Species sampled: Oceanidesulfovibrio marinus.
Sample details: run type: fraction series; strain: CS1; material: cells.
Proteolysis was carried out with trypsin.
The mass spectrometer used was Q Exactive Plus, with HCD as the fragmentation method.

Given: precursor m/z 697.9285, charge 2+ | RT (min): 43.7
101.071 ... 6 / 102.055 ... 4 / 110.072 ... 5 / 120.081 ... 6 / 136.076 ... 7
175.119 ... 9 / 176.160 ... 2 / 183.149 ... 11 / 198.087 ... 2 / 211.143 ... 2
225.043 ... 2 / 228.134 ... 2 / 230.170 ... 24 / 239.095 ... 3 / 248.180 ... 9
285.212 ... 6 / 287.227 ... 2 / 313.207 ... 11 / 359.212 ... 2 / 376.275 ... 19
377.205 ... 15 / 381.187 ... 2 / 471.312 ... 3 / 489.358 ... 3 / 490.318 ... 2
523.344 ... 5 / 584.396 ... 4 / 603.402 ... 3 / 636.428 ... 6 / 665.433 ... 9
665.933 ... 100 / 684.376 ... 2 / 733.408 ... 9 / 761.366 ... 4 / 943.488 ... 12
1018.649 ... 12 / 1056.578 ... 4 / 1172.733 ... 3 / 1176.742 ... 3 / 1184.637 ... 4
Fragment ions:
376.275: y1
523.344: y2
636.428: y3
1018.649: y7
377.205: b1
120.081: imm. F
230.170: cleaved tag
Match: (tmt)-M(ox)PATILFK(tmt)
Confidence: 99%
Modified residues: a TMT 6/10/11-plex tag on the N-terminus, oxidation on M1 and a TMT 6/10/11-plex tag on K8; Calculated mass: 1393.8409 Da; Error: +1.1 ppm; Share of listed intensity explained: 26%; From protein: DNA-directed RNA polymerase subunit beta (rpoB, A0ABX6NLD5); Location: 202-209; Protein's organism: Oceanidesulfovibrio marinus; Order taken from the database: P2-I5